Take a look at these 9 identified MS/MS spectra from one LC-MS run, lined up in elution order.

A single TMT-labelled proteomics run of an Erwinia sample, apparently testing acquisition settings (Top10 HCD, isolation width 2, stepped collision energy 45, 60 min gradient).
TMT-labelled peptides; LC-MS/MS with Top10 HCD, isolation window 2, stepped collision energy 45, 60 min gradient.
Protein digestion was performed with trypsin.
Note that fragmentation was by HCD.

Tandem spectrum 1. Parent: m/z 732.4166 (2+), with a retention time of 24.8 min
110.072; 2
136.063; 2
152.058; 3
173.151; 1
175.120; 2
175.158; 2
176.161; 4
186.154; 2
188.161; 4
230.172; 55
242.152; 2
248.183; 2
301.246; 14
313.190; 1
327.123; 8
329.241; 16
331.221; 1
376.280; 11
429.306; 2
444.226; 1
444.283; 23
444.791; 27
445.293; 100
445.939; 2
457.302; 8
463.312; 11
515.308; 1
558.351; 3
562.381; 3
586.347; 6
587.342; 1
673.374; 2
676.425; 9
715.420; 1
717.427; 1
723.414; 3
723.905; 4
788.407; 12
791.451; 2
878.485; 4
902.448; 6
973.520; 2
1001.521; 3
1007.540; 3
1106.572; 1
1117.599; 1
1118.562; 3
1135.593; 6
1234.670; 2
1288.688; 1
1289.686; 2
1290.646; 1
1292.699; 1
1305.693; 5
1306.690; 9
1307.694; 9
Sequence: (tmt)-VQESDNVSK(tmt) (prob. 99%)
Elemental formula: C56[13C]8H108N14[15N]2O22 | Error: +10.5 ppm | Order not fixed by the main ion series: none
Annotated peaks: 376.280: y1+, 463.312: y2+, 562.381: y3+, 676.425: y4+, 791.451: y5+, 878.485: y6+, 1007.540: y7+, 1135.593: y8+, 329.241: b1+, 457.302: b2+, 586.347: b3+, 673.374: b4+, 788.407: b5+, 902.448: b6+, 1001.521: b7+, 1118.562: y8-NH3+, 301.246: a1+, 429.306: a2+, 558.351: a3+, 973.520: a7+, 723.414: precursor-H2O++, 723.905: precursor-NH3++, 230.172: cleaved tag

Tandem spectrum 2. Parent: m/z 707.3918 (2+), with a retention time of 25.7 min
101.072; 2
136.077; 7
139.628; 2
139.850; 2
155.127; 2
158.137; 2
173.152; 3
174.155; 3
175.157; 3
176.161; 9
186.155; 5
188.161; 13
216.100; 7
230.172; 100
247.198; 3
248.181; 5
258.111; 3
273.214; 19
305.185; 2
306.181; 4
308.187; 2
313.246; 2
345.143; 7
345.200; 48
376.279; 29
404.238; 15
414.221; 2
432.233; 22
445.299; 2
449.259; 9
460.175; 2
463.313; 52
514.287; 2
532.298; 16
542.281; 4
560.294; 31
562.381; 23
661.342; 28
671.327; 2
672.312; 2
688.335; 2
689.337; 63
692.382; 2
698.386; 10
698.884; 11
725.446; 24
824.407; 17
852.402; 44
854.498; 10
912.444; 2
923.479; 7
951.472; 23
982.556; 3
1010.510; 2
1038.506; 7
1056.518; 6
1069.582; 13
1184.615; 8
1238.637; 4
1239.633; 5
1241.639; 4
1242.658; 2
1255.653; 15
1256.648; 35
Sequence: (tmt)-DSQEYVSK(tmt) (prob. 99%)
Elemental formula: C56[13C]8H102N12[15N]2O21 | Error: +9.7 ppm | Order not fixed by the main ion series: none
Annotated peaks: 376.279: y1+, 463.313: y2+, 562.381: y3+, 725.446: y4+, 854.498: y5+, 982.556: y6+, 1069.582: y7+, 345.200: b1+, 432.233: b2+, 560.294: b3+, 689.337: b4+, 852.402: b5+, 951.472: b6+, 1038.506: b7+, 445.299: y2-H2O+, 414.221: b2-H2O+, 542.281: b3-H2O+, 671.327: b4-H2O+, 672.312: b4-NH3+, 404.238: a2+, 532.298: a3+, 661.342: a4+, 824.407: a5+, 923.479: a6+, 1010.510: a7+, 698.386: precursor-H2O++, 698.884: precursor-NH3++, 216.100: int SQ, 258.111: int QE, 345.143: int SQE, 101.072: Imm-Q, 136.077: Imm-Y, 230.172: cleaved tag

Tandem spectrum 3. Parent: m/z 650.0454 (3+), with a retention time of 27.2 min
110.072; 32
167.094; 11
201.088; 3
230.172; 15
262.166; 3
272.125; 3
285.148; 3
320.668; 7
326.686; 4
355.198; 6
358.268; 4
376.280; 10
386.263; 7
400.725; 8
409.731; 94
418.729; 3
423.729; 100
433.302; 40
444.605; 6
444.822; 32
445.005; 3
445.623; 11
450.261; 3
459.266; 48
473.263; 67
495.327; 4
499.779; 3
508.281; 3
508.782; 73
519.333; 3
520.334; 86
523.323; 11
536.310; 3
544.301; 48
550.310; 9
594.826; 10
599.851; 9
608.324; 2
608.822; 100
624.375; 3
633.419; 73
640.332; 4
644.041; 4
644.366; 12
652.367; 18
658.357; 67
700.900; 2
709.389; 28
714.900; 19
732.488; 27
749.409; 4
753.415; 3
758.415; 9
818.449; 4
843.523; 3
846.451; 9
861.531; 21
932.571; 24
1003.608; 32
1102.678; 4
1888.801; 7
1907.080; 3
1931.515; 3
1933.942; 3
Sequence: (tmt)-GVHEGHVAAEVISGK(tmt) (prob. 99%)
Elemental formula: C80[13C]8H144N22[15N]2O25 | Error: +10.3 ppm | Order not fixed by the main ion series: G1-V2
Annotated peaks: 376.280: y1+, 433.302: y2+, 520.334: y3+, 633.419: y4+, 732.488: y5+, 861.531: y6+, 932.571: y7+, 1003.608: y8+, 1102.678: y9+, 386.263: b2+, 523.323: b3+, 262.166: b3++, 652.367: b4+, 326.686: b4++, 709.389: b5+, 355.198: b5++, 846.451: b6+, 423.729: b6++, 473.263: b7++, 508.782: b8++, 544.301: b9++, 608.822: b10++, 658.357: b11++, 714.900: b12++, 758.415: b13++, 843.523: y6-H2O+, 499.779: b8-H2O++, 749.409: b13-H2O++, 358.268: a2+, 495.327: a3+, 624.375: a4+, 818.449: a6+, 644.041: precursor-H2O+++, 644.366: precursor-NH3+++, 201.088: int AE, 272.125: int AAE, 110.072: Imm-H, 230.172: cleaved tag

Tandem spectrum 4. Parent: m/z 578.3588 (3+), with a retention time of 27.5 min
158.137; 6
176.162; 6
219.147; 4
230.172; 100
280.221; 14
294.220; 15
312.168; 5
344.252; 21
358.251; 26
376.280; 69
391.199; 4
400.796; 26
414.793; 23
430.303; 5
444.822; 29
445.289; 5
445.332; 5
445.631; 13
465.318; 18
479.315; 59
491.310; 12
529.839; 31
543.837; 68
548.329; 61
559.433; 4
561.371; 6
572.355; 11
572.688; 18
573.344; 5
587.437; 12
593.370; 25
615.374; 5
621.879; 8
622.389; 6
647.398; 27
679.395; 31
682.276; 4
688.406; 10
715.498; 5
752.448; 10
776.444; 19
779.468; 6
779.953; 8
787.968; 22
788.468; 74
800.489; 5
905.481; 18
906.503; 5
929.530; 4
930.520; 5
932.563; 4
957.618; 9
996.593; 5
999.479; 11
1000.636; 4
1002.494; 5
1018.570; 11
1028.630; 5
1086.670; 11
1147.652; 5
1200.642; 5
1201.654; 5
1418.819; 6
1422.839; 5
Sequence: (tmt)-K(tmt)QLEEVGDK(tmt) (prob. 99%)
Elemental formula: C68[13C]12H136N15[15N]3O23 | Error: +11.9 ppm | Order not fixed by the main ion series: none
Annotated peaks: 376.280: y1+, 491.310: y2+, 548.329: y3+, 647.398: y4+, 776.444: y5+, 905.481: y6+, 1018.570: y7+, 587.437: b1+, 294.220: b1++, 715.498: b2+, 358.251: b2++, 414.793: b3++, 957.618: b4+, 479.315: b4++, 1086.670: b5+, 543.837: b5++, 593.370: b6++, 621.879: b7++, 679.395: b8++, 559.433: a1+, 572.355: precursor-H2O+++, 572.688: precursor-NH3+++, 230.172: cleaved tag

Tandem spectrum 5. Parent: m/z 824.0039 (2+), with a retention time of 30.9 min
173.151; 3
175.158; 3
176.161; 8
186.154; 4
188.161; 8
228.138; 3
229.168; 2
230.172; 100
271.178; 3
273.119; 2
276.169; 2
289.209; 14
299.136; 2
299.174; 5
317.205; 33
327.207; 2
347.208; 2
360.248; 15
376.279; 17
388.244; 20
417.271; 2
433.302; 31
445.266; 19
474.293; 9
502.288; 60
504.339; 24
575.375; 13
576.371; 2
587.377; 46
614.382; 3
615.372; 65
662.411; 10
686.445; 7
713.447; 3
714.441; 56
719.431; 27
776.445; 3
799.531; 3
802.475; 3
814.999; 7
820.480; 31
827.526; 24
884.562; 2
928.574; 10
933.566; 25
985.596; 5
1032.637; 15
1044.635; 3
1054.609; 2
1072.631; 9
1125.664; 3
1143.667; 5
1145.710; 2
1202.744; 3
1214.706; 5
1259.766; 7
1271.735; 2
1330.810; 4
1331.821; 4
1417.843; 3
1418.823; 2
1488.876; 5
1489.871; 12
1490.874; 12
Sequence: (tmt)-SAGGIVLTGSAAGK(tmt) (prob. 99%)
Elemental formula: C66[13C]8H129N17[15N]2O22 | Error: +9.9 ppm | Order not fixed by the main ion series: none
Annotated peaks: 376.279: y1+, 433.302: y2+, 504.339: y3+, 575.375: y4+, 662.411: y5+, 719.431: y6+, 820.480: y7+, 933.566: y8+, 1032.637: y9+, 1145.710: y10+, 1202.744: y11+, 1259.766: y12+, 1330.810: y13+, 317.205: b1+, 388.244: b2+, 445.266: b3+, 502.288: b4+, 615.372: b5+, 714.441: b6+, 827.526: b7+, 928.574: b8+, 985.596: b9+, 1072.631: b10+, 1143.667: b11+, 1214.706: b12+, 1271.735: b13+, 802.475: y7-H2O+, 1125.664: b11-H2O+, 289.209: a1+, 360.248: a2+, 417.271: a3+, 474.293: a4+, 587.377: a5+, 686.445: a6+, 799.531: a7+, 1044.635: a10+, 814.999: precursor-H2O++, 228.138: int GGI, 299.174: int AGGI, 327.207: int GGIV, 230.172: cleaved tag, 1331.821: y13+ 13C

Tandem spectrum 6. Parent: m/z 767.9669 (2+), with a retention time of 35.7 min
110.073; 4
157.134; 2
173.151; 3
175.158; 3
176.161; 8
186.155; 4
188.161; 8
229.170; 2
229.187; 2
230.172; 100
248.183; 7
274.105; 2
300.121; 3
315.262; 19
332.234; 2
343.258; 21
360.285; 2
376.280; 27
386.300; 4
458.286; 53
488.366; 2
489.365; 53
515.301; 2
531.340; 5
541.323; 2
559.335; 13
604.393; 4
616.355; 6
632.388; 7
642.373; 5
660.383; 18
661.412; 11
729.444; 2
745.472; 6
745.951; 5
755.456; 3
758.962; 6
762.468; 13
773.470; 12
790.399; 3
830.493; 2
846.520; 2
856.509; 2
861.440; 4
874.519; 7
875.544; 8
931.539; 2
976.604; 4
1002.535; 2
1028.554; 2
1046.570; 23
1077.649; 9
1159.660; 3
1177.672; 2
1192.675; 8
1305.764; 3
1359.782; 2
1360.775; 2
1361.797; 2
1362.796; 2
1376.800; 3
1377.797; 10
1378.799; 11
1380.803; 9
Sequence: (tmt)-LDTTLTGDLK(tmt) (prob. 99%)
Elemental formula: C62[13C]8H121N13[15N]2O22 | Error: +11.2 ppm | Order not fixed by the main ion series: none
Annotated peaks: 376.280: y1+, 489.365: y2+, 604.393: y3+, 661.412: y4+, 762.468: y5+, 875.544: y6+, 976.604: y7+, 1077.649: y8+, 1192.675: y9+, 343.258: b1+, 458.286: b2+, 559.335: b3+, 660.383: b4+, 773.470: b5+, 874.519: b6+, 931.539: b7+, 1046.570: b8+, 1159.660: b9+, 541.323: b3-H2O+, 642.373: b4-H2O+, 755.456: b5-H2O+, 856.509: b6-H2O+, 1028.554: b8-H2O+, 315.262: a1+, 531.340: a3+, 632.388: a4+, 745.472: a5+, 846.520: a6+, 758.962: precursor-H2O++, 274.105: int TGD, 230.172: cleaved tag

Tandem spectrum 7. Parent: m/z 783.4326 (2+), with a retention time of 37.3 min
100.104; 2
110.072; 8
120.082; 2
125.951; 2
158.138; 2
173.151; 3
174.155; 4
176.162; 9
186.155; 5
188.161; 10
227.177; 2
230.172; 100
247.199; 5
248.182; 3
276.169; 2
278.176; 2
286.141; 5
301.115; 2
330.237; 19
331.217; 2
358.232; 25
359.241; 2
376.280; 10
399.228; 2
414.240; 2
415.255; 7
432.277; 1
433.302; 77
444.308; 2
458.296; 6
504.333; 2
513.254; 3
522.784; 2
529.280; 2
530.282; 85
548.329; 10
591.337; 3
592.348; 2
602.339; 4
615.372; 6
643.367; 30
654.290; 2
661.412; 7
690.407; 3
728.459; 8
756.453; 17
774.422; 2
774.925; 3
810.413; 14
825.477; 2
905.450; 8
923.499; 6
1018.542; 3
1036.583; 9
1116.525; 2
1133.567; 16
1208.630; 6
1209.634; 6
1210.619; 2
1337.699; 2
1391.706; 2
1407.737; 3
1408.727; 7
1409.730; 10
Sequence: [+229.1629]-QGDLIC[+45.9877]LDGK[+229.1629] (prob. 90%)
Annotated peaks: 376.280: y1+, 433.302: y2+, 548.329: y3+, 661.412: y4+, 810.413: y5+, 923.499: y6+, 1036.583: y7+, 1208.630: y9+, 358.232: b1+, 415.255: b2+, 530.282: b3+, 643.367: b4+, 756.453: b5+, 905.450: b6+, 1018.542: b7+, 1133.567: b8+, 513.254: b3-NH3+, 330.237: a1+, 615.372: a4+, 728.459: a5+, 774.422: precursor-H2O++, 774.925: precursor-NH3++, 227.177: int LI, 286.141: int GDL, 399.228: int GDLI, 230.172: cleaved tag, 1209.634: y9+ 13C

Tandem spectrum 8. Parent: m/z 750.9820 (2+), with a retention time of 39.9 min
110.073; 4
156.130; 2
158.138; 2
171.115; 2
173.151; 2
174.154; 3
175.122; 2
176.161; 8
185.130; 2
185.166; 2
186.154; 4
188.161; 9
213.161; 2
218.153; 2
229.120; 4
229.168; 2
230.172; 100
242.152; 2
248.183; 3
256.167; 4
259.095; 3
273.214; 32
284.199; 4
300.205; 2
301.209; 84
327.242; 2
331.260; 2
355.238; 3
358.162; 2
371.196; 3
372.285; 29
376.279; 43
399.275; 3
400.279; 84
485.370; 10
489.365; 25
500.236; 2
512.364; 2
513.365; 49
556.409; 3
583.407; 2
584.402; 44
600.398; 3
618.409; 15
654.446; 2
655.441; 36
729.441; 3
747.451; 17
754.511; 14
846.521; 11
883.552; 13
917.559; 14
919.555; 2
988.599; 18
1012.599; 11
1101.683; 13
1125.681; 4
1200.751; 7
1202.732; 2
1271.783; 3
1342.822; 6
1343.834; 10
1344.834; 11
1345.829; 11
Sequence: (tmt)-AVIAAVEELK(tmt) (prob. 99%)
Elemental formula: C63[13C]8H123N13[15N]2O19 | Error: +11.0 ppm | Order not fixed by the main ion series: none
Annotated peaks: 376.279: y1+, 489.365: y2+, 618.409: y3+, 747.451: y4+, 846.521: y5+, 917.559: y6+, 988.599: y7+, 1101.683: y8+, 1200.751: y9+, 301.209: b1+, 400.279: b2+, 513.365: b3+, 584.402: b4+, 655.441: b5+, 754.511: b6+, 883.552: b7+, 1012.599: b8+, 1125.681: b9+, 600.398: y3-H2O+, 729.441: y4-H2O+, 273.214: a1+, 372.285: a2+, 485.370: a3+, 556.409: a4+, 171.115: int AV, 185.130: int IA, 185.166: int VI-CO, 213.161: int VI, 229.120: int VE, 242.152: int AAV, 256.167: int IAA, 259.095: int EE, 284.199: int VIA, 355.238: int VIAA, 358.162: int VEE, 371.196: int AAVE, 230.172: cleaved tag

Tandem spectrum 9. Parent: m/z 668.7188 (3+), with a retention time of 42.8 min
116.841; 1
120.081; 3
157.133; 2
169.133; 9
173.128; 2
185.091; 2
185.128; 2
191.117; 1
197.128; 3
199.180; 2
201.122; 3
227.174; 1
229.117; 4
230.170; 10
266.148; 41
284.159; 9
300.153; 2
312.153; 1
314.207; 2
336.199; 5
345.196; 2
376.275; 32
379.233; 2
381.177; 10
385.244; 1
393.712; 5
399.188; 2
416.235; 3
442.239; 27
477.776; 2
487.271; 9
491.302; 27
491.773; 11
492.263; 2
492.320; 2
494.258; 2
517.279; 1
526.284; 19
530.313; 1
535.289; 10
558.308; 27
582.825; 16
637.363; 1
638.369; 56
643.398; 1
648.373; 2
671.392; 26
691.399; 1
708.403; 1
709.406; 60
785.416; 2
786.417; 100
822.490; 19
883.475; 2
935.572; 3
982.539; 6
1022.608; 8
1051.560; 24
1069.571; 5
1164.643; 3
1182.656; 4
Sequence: (tmt)-DAAAIDPVSLIAFDK(tmt) (prob. 90%)
Elemental formula: C86[13C]8H152N18[15N]2O27 | Error: +0.0 ppm | Order not fixed by the main ion series: none
Annotated peaks: 376.275: y1+, 491.302: y2+, 638.369: y3+, 709.406: y4+, 822.490: y5+, 935.572: y6+, 1022.608: y7+, 345.196: b1+, 416.235: b2+, 487.271: b3+, 558.308: b4+, 671.392: b5+, 786.417: b6+, 883.475: b7+, 982.539: b8+, 1069.571: b9+, 1182.656: b10+, 691.399: y4-H2O+, 1051.560: b9-H2O+, 1164.643: b10-H2O+, 530.313: a4+, 643.398: a5+, 157.133: int AI-CO, 169.133: int PV-CO, 173.128: int SL-CO, 185.128: int AI, 197.128: int PV, 199.180: int LI-CO, 201.122: int SL, 227.174: int LI, 229.117: int ID, 266.148: int PVS-H2O, 284.159: int PVS, 300.153: int AID, 312.153: int DPV, 314.207: int SLI, 385.244: int SLIA, 399.188: int DPVS, 120.081: Imm-F, 230.170: cleaved tag